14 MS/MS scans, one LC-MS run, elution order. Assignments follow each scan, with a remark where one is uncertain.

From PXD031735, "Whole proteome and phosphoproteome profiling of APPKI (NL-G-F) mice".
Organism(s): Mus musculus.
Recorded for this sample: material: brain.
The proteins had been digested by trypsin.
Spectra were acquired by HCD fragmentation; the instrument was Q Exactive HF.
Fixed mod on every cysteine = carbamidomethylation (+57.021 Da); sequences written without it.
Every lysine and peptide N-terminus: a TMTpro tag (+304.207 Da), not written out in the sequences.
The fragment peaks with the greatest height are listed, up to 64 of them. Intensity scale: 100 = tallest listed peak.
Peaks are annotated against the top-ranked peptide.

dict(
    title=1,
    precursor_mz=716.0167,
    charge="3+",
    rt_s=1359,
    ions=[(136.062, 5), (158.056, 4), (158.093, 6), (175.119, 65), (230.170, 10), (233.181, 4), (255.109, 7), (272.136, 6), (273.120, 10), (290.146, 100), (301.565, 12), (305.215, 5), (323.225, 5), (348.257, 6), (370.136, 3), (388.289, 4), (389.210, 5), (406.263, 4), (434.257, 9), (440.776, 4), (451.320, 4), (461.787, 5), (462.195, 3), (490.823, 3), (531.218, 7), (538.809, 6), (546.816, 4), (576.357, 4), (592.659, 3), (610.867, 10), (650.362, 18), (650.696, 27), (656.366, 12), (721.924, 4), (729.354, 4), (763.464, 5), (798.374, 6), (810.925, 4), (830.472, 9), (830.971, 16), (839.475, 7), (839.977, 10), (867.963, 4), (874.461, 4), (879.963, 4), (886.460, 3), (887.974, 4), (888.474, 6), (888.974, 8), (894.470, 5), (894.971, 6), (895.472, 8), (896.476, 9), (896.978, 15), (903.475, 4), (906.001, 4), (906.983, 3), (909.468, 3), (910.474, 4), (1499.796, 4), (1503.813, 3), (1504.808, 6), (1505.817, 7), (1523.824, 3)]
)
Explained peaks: 175.119: y1+, 290.146: y2+, 462.195: y4+, 434.257: b1+, 576.357: b4++, 158.093: y1-NH3+, 272.136: y2-H2O+, 273.120: y2-NH3+, 531.218: y5-H3PO4+, 729.354: y7-H3PO4+, 610.867: b5-H3PO4++, 406.263: a1+, 305.215: whole tag
Possible sequences:
1. EKRES[Phospho]VVS[Phospho]GDDR selected as M+1 (prob. 0.99)
Theoretical neutral mass: 2144.0161 Da
Matched intensity: 41%
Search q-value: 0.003
Residues the ladder does not order: K2-E4, S5-S8, G9-D10

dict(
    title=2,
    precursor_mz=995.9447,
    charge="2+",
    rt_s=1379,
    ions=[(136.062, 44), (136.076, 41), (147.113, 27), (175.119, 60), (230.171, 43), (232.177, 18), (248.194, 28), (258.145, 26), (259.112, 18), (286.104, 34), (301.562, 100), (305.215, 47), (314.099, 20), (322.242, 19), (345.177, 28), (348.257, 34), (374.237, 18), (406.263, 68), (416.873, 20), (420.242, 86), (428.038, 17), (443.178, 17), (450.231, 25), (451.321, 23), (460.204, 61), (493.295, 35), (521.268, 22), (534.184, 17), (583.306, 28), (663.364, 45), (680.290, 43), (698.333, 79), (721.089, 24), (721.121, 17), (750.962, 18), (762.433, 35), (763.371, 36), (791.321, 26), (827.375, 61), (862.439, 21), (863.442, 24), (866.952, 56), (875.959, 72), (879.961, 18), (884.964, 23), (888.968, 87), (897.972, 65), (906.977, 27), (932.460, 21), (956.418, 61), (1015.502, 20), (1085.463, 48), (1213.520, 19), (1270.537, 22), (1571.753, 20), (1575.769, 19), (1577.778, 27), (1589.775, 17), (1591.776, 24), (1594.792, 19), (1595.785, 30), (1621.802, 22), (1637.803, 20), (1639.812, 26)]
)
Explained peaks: 175.119: y1+, 450.231: y4+, 521.268: y5+, 763.371: y7+, 862.439: y8+, 406.263: b1+, 493.295: b2+, 663.364: b4-H3PO4+, 762.433: b5-H3PO4+, 305.215: whole tag, 863.442: y8+ iso1
Possible sequences:
1. TSTS[Phospho]VTS[Phospho]VNQASTSR selected as M+1 (prob. 0.35)
2. TSTS[Phospho]VT[Phospho]SVNQASTSR selected as M+1 (prob. 0.20)
3. TST[Phospho]SVTS[Phospho]VNQASTSR selected as M+1 (prob. 0.10)
4. TST[Phospho]SVT[Phospho]SVNQASTSR selected as M+1 (prob. 0.05)
Positional isomers that this scan does not fully resolve.

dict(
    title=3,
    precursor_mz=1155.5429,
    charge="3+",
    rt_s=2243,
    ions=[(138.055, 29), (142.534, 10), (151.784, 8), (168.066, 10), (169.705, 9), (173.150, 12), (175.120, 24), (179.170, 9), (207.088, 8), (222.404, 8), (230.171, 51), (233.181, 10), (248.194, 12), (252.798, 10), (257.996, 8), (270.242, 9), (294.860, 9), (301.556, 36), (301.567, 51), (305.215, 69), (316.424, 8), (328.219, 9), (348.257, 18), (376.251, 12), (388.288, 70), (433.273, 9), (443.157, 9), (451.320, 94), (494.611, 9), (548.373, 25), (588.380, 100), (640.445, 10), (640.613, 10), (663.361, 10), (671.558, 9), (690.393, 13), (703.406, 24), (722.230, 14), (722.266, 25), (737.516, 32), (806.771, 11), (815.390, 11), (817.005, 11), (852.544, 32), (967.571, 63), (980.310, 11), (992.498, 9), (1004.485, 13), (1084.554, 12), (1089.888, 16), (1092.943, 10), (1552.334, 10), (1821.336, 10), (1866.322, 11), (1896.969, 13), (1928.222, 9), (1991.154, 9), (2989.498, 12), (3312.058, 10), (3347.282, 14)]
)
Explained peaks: 451.320: y1+, 588.380: y2+, 703.406: y3+, 690.393: y6++, 737.516: b1+, 852.544: b2+, 967.571: b3+, 1004.485: y12-H3PO4++, 663.361: internal KDD, 305.215: whole tag
Possible sequences:
1. KDDSHS[Phospho]AEDS[Phospho]EDEKDDHK selected as M+1 (prob. 0.40)
2. KDDS[Phospho]HS[Phospho]AEDSEDEKDDHK selected as M+1 (prob. 0.25)
3. KDDS[Phospho]HSAEDS[Phospho]EDEKDDHK selected as M+1 (prob. 0.20)
Positional isomers that this scan does not fully resolve.

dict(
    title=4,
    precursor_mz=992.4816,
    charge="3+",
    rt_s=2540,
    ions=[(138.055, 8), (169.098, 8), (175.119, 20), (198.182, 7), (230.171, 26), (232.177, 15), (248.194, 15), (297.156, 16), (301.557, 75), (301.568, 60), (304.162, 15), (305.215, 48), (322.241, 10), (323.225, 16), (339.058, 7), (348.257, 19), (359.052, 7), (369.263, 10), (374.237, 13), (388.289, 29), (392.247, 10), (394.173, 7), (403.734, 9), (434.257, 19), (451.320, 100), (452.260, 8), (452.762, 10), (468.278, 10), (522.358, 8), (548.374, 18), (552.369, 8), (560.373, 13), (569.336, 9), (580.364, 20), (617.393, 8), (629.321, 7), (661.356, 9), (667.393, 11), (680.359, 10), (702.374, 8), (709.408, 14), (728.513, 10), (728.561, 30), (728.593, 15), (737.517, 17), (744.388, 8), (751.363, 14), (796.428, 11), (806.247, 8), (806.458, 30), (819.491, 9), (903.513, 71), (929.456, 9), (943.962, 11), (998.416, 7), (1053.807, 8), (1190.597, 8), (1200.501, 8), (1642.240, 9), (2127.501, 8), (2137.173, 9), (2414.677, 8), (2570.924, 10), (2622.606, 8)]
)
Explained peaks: 451.320: y1+, 580.364: y2+, 709.408: y3+, 806.458: y4+, 403.734: y4++, 903.513: y5+, 452.260: y5++, 737.517: b1+, 369.263: b1++, 943.962: b12-H3PO4++, 297.156: internal PAQ, 305.215: whole tag, 452.762: y5++ iso1
Possible sequences:
1. KSSQDS[Phospho]DT[Phospho]PAQASPPEEK selected as M+1 (prob. 0.25)
2. KS[Phospho]SQDSDT[Phospho]PAQASPPEEK selected as M+1 (prob. 0.25)
3. KS[Phospho]SQDS[Phospho]DTPAQASPPEEK selected as M+1 (prob. 0.10)
4. KS[Phospho]S[Phospho]QDSDTPAQASPPEEK selected as M+1 (prob. 0.10)
Positional isomers that this scan does not fully resolve.

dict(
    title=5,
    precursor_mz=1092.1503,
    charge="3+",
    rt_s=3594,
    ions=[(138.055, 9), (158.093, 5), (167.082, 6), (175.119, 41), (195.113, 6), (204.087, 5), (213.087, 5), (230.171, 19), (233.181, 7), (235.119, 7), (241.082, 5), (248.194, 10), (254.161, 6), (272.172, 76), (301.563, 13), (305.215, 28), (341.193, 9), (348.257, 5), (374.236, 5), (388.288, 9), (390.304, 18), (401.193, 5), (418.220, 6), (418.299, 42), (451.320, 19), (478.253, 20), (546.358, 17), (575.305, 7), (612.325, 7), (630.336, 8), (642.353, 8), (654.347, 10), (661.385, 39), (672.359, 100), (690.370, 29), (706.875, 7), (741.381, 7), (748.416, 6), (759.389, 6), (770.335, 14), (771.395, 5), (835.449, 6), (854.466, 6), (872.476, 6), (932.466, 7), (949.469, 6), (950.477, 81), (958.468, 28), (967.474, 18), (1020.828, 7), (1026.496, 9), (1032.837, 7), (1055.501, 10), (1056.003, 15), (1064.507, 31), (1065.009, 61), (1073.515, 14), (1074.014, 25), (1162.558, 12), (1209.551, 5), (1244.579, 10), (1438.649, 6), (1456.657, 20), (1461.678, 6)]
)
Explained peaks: 175.119: y1+, 272.172: y2+, 770.335: y6+, 418.299: b1+, 546.358: b2+, 661.385: b3+, 748.416: b4+, 835.449: b5+, 950.477: b6+, 1162.558: b8+, 158.093: y1-NH3+, 254.161: y2-H2O+, 341.193: y3-H3PO4+, 478.253: y4-H3PO4+, 575.305: y5-H3PO4+, 672.359: y6-H3PO4+, 759.389: y7-H3PO4+, 872.476: y8-H3PO4+, 932.466: b6-H2O+, 390.304: a1+, 195.113: internal PP, 213.087: internal DP, 235.119: internal PH, 305.215: whole tag
Possible sequences:
1. LQDSSDPDTGSEEEVS[Phospho]SRLSPPHS[Phospho]PR selected as M+1 (prob. 0.30)
2. LQDSSDPDTGS[Phospho]EEEVSSRLSPPHS[Phospho]PR selected as M+1 (prob. 0.25)
3. LQDSSDPDTGSEEEVSS[Phospho]RLSPPHS[Phospho]PR selected as M+1 (prob. 0.25)
4. LQDSSDPDT[Phospho]GSEEEVSSRLSPPHS[Phospho]PR selected as M+1 (prob. 0.15)
Positional isomers that this scan does not fully resolve.

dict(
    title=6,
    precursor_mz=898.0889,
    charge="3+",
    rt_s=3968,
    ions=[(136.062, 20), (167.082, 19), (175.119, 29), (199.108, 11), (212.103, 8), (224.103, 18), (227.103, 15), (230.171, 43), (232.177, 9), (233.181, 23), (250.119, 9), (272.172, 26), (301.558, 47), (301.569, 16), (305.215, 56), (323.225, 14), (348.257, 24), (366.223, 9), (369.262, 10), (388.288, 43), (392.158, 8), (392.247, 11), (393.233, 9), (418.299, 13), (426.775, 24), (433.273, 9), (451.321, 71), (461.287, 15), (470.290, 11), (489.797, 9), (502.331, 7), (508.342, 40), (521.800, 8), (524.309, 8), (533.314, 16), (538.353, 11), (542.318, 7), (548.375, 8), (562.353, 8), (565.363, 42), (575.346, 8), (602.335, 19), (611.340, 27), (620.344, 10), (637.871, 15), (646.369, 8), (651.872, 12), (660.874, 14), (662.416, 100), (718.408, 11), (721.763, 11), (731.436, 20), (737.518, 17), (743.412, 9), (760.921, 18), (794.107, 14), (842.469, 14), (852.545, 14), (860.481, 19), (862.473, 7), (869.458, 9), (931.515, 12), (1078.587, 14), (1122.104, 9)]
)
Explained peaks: 451.321: y1+, 508.342: y2+, 565.363: y3+, 662.416: y4+, 737.518: b1+, 369.262: b1++, 852.545: b2+, 426.775: b2++, 731.436: y5-H3PO4+, 366.223: y5-H3PO4++, 860.481: y6-H3PO4+, 931.515: y7-H3PO4+, 1078.587: y8-H3PO4+, 461.287: b3-H3PO4++, 489.797: b4-H3PO4++, 533.314: b5-H3PO4++, 212.103: internal PGG, 305.215: whole tag
Possible sequences:
1. KDS[Phospho]GSSS[Phospho]VFAES[Phospho]PGGK (prob. 0.45)
2. KDS[Phospho]GSS[Phospho]SVFAES[Phospho]PGGK (prob. 0.35)
Positional isomers that this scan does not fully resolve.

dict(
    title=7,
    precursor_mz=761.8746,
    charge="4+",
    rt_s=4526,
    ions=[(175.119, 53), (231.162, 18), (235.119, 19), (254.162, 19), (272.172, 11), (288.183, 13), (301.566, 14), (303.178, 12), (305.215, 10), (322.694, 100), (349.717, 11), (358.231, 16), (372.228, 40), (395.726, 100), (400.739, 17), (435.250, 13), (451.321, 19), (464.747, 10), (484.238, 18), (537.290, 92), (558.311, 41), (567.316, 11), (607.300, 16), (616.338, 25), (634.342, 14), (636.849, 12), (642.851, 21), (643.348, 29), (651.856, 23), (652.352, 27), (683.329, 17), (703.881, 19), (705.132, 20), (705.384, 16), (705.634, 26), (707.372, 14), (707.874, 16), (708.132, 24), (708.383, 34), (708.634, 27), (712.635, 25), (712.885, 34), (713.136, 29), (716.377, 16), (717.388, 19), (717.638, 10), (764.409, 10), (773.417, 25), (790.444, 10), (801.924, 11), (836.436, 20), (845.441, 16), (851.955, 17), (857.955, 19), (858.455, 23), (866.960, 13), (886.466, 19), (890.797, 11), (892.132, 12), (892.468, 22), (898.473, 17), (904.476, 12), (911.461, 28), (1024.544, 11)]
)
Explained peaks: 175.119: y1+, 303.178: y2+, 537.290: y4+, 790.444: y6+, 395.726: y6++, 231.162: b1++, 288.183: b2++, 607.300: b8++, 773.417: y6-NH3+, 651.856: y12-H3PO4++, 716.377: y13-H3PO4++, 866.960: y16-H3PO4++, 322.694: b3-H3PO4++, 372.228: b4-H3PO4++, 400.739: b5-H3PO4++, 484.238: b6-H2O++, 558.311: b8-H3PO4++, 652.352: b10-H3PO4++, 801.924: b13-H3PO4++, 845.441: b14-H3PO4++, 235.119: internal PH, 254.162: internal PR, 305.215: whole tag
Possible sequences:
1. RNS[Phospho]VGSLDSTIEGSVISS[Phospho]PRPHQR selected as M+1 (prob. 0.85)
Theoretical neutral mass: 3042.4610 Da
Matched intensity: 48%
Residues the ladder does not order: S3-D8, S9-S18, P19-R20, P21-H22

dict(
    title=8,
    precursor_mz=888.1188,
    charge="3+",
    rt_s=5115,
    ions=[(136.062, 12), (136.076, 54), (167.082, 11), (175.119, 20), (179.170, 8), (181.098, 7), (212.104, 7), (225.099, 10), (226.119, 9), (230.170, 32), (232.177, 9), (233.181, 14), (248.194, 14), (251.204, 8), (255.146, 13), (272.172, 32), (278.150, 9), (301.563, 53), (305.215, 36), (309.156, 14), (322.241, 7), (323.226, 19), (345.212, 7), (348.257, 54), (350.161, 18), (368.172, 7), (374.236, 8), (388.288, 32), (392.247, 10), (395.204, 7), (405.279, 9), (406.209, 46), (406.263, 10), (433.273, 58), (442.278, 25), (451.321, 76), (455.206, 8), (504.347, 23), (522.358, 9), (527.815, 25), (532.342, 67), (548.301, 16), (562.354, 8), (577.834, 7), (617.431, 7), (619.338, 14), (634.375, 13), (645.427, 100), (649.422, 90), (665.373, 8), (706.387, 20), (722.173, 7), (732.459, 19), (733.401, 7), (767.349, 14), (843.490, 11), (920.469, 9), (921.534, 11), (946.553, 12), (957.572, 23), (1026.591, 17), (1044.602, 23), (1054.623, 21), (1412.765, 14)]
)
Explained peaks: 451.321: y1+, 649.422: y3+, 433.273: b1+, 532.342: b2+, 645.427: b3+, 957.572: b7+, 1044.602: b8+, 732.459: y4-H3PO4+, 1054.623: y7-H3PO4+, 527.815: y7-H3PO4++, 1026.591: b8-H2O+, 706.387: b11-H3PO4++, 405.279: a1+, 504.347: a2+, 617.431: a3+, 225.099: internal SH, 226.119: internal PQ, 305.215: whole tag
Possible sequences:
1. QVLPSGASHFT[Phospho]PPQT[Phospho]PTK selected as M+1 (prob. 0.75)

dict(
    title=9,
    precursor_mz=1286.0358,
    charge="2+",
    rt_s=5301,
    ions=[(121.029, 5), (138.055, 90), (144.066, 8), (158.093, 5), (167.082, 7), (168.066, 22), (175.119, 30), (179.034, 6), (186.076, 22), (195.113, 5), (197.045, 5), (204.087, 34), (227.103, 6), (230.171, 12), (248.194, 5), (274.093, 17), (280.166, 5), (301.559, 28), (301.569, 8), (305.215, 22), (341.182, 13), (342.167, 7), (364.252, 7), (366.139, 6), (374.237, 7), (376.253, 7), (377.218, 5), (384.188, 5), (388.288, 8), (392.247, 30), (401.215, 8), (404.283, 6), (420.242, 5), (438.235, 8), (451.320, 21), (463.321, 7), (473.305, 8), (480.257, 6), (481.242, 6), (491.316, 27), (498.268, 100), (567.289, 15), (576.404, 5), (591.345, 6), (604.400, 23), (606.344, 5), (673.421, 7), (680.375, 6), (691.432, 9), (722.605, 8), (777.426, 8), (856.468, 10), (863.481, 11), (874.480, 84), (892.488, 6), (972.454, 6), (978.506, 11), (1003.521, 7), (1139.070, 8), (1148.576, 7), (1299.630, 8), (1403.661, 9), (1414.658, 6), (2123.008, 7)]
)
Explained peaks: 175.119: y1+, 401.215: y3+, 498.268: y4+, 972.454: y8+, 392.247: b1+, 491.316: b2+, 604.400: b3+, 691.432: b4+, 863.481: b6+, 978.506: b7+, 158.093: y1-NH3+, 384.188: y3-NH3+, 480.257: y4-H2O+, 481.242: y4-NH3+, 567.289: y5-H3PO4+, 680.375: y6-H3PO4+, 777.426: y7-H3PO4+, 874.480: y8-H3PO4+, 1003.521: y9-H3PO4+, 473.305: b2-H2O+, 673.421: b4-H2O+, 1148.576: b9-H3PO4+, 364.252: a1+, 463.321: a2+, 576.404: a3+, 195.113: internal PP, 227.103: internal EP, 305.215: whole tag
Possible sequences:
1. SVLSGDDS[Phospho]TGS[Phospho]EPPLS[Phospho]PPER (prob. 0.60)
2. SVLSGDDST[Phospho]GS[Phospho]EPPLS[Phospho]PPER (prob. 0.30)
3. SVLSGDDS[Phospho]T[Phospho]GSEPPLS[Phospho]PPER (prob. 0.05)
Positional isomers that this scan does not fully resolve.

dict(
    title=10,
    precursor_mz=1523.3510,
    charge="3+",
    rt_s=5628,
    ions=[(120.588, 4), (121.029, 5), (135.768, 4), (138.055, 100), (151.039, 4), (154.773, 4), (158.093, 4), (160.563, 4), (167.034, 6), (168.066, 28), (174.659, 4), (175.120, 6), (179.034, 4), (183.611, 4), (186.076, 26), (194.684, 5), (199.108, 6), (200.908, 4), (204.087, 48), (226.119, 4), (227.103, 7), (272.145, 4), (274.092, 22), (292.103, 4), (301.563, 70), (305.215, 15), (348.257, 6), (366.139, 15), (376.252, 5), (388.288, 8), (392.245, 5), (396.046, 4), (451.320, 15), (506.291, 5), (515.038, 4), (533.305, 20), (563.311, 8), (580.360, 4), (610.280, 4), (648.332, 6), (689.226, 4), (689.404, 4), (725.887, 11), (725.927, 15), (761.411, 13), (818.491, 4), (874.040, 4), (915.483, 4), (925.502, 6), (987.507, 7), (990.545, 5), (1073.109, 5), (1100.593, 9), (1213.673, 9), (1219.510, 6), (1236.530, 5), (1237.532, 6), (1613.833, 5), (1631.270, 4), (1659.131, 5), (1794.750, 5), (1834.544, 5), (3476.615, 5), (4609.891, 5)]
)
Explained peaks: 175.120: y1+, 533.305: y5+, 648.332: y6+, 1236.530: y11+, 1794.750: y17+, 392.245: b1+, 506.291: b2+, 563.311: b3+, 761.411: b5+, 987.507: b7+, 1100.593: b8+, 1213.673: b9+, 158.093: y1-NH3+, 1219.510: y11-NH3+, 305.215: whole tag, 1237.532: y11+ iso1
Possible sequences:
1. SNGPTPELLAS[Phospho]S[Phospho]PPDN[Deamidated]KSPDEATAADQESEDDLSASR (prob. 0.35)
2. SNGPTPELLASS[Phospho]PPDNKS[Phospho]PDEATAADQESEDDLSASR selected as M+1 (prob. 0.30)
3. SNGPTPELLAS[Phospho]SPPDNKS[Phospho]PDEATAADQESEDDLSASR selected as M+1 (prob. 0.10)
4. SNGPTPELLAS[Phospho]S[Phospho]PPDNKSPDEATAADQESEDDLSASR selected as M+1 (prob. 0.10)

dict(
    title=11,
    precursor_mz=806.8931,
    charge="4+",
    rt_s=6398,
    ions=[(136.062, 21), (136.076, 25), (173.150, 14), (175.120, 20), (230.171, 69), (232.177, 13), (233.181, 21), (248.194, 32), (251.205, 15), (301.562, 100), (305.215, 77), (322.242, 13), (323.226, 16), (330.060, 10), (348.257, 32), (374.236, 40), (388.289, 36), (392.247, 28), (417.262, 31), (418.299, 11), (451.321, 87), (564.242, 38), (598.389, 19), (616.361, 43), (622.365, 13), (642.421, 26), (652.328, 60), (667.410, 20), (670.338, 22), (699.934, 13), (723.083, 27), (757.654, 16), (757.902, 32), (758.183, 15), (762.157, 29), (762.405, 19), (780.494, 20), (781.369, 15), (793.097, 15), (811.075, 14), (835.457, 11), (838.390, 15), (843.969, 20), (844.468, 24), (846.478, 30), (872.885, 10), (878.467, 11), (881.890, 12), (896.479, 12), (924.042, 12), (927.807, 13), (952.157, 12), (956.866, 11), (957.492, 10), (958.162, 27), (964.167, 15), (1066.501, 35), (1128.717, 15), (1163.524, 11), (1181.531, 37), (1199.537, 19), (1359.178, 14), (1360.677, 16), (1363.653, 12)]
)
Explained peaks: 451.321: y1+, 598.389: y2+, 878.467: y4+, 667.410: y3-H3PO4+, 780.494: y4-H3PO4+, 642.421: y6-H3PO4++, 699.934: y7-H3PO4++, 924.042: y10-H3PO4++, 652.328: b3-H3PO4+, 781.369: b4-H3PO4+, 838.390: b5-H3PO4+, 1066.501: b7-H3PO4+, 1181.531: b8-H3PO4+, 872.885: b12-H3PO4++, 564.242: internal DYRE, 136.076: immonium Y, 305.215: whole tag
Possible sequences:
1. S[Phospho]YDEGLDDYREDAKLS[Phospho]FK selected as M+1 (prob. 0.99)
Theoretical neutral mass: 3222.5345 Da
Matched intensity: 33%
Residues the ladder does not order: S1-K14, L15-S16

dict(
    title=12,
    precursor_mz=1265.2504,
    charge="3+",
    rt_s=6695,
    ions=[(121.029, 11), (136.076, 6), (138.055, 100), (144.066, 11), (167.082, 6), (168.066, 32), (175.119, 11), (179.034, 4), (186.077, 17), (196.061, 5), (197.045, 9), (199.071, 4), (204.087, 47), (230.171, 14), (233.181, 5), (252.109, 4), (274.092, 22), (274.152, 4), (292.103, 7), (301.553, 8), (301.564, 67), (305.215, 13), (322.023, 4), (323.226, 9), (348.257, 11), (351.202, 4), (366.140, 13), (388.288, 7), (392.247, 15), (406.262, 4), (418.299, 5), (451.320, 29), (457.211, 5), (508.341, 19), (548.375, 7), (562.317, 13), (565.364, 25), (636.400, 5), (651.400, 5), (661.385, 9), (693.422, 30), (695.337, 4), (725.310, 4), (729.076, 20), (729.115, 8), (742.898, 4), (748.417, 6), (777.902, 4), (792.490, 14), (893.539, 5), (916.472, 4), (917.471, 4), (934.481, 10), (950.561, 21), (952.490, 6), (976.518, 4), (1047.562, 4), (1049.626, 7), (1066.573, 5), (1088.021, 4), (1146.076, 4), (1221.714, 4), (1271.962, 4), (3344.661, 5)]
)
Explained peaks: 451.320: y1+, 508.341: y2+, 565.364: y3+, 636.400: y4+, 693.422: y5+, 792.490: y6+, 893.539: y7+, 950.561: y8+, 1049.626: y9+, 1221.714: y11+, 392.247: b1+, 952.490: b7+, 1088.021: y20-NH3++, 562.317: b3-H2O+, 661.385: b4-H2O+, 748.417: b5-H2O+, 934.481: b7-H2O+, 1047.562: b8-H2O+, 136.076: immonium Y, 305.215: whole tag
Possible sequences:
1. STSVSGEIY[Phospho]T[Phospho]LEHN[Deamidated]DGSQSDTAVGTVGAGGK (prob. 0.20)
2. STS[Phospho]VSGEIYTLEHNDGS[Phospho]QSDTAVGTVGAGGK selected as M+1 (prob. 0.10)
3. STS[Phospho]VSGEIYTLEHNDGSQS[Phospho]DTAVGTVGAGGK selected as M+1 (prob. 0.05)

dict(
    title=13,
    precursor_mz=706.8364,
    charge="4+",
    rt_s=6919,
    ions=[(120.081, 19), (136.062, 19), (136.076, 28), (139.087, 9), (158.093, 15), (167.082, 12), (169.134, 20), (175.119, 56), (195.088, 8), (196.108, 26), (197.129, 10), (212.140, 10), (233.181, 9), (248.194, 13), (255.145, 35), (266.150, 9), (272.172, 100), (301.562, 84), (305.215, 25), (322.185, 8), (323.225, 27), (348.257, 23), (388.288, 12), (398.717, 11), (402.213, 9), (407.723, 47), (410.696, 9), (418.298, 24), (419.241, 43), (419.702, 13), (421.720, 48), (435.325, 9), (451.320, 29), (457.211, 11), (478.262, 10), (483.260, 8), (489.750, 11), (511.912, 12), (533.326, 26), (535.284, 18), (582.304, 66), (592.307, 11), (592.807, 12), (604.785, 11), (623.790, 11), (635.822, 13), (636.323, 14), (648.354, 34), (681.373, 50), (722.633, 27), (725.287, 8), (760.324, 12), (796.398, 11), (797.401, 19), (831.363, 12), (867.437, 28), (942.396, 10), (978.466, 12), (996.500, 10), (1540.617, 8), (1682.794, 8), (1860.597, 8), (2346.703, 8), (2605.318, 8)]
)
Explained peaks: 175.119: y1+, 322.185: y2+, 418.298: b1+, 533.326: b2+, 648.354: b3+, 421.720: b5++, 478.262: b6++, 535.284: b7++, 592.307: b8++, 635.822: b9++, 158.093: y1-NH3+, 120.081: immonium F, 136.076: immonium Y, 305.215: whole tag, 592.807: b8++ iso1, 636.323: b9++ iso1
Possible sequences:
1. LDDGHLNNSLRS[Phospho]PVQ[Deamidated]AGVY[Phospho]FR selected as M+1 (prob. 0.45)
2. LDDGHLNNSLRS[Phospho]PVQAGVY[Phospho]FR selected as M+2 (prob. 0.15)
3. LDDGHLNN[Deamidated]SLRS[Phospho]PVQAGVY[Phospho]FR selected as M+1 (prob. 0.10)
Either deamidation, or the instrument picked a heavier isotope.

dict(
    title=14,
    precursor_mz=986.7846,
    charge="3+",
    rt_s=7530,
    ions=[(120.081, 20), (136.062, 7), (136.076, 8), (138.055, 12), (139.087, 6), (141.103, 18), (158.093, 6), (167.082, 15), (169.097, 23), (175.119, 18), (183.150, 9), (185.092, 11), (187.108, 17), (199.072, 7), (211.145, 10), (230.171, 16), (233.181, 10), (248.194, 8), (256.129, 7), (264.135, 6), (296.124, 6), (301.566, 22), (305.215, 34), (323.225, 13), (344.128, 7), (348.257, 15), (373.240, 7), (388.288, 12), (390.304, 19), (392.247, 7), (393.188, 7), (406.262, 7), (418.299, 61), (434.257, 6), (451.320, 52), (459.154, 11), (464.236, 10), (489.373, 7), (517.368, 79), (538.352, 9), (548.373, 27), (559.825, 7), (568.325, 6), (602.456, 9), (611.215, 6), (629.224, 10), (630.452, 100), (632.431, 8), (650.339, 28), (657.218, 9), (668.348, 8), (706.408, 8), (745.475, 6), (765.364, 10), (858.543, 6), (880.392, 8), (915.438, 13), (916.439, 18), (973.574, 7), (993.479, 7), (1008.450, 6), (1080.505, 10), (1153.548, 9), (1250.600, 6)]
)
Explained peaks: 187.108: y2+, 418.299: b1+, 517.368: b2+, 630.452: b3+, 858.543: b5+, 973.574: b6+, 169.097: y2-H2O+, 256.129: y3-H3PO4+, 393.188: y4-H3PO4+, 650.339: y6-H3PO4+, 765.364: y7-H3PO4+, 880.392: y8-H3PO4+, 993.479: y9-H3PO4+, 1080.505: y10-H3PO4+, 390.304: a1+, 489.373: a2+, 602.456: a3+, 183.150: internal LP-CO, 211.145: internal LP, 344.128: internal PMD, 459.154: internal PMDD, 305.215: whole tag
Possible sequences:
1. LVLPMDDS[Phospho]EPALNSLDDTRHS[Phospho]PA selected as M+1 (prob. 0.85)
2. LVLPMDDS[Phospho]EPALNSLDDT[Phospho]RHSPA selected as M+1 (prob. 0.05)
Positional isomers that this scan does not fully resolve.
Theoretical neutral mass: 2956.3251 Da
Matched intensity: 50%
Residues the ladder does not order: P4-M5, D7-S21, P22-A23